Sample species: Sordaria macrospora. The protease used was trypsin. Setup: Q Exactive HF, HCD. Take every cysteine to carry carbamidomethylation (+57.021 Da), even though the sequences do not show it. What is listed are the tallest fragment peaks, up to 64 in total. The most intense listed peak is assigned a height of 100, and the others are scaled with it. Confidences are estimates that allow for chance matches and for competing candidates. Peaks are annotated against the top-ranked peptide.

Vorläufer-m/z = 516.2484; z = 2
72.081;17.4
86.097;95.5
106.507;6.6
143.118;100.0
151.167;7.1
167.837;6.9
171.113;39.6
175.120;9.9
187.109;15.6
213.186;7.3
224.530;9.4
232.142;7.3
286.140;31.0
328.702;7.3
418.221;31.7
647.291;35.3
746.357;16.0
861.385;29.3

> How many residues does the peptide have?
9 residues long.

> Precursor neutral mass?
1030.482 Da, found by subtracting 1.00728 from the m/z and multiplying the difference by 2.

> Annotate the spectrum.
175.120 y1 +R, 232.142 y2 +G, 418.221 y3 +W, 647.291 y5 +ND, 746.357 y6 +V, 861.385 y7 +D, 171.113 b2 +GL, 286.140 b3 +D, 143.118 a2, 72.081 imm V, 86.097 imm L/I

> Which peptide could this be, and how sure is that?
GLDVNDWGR (almost certain, 99%)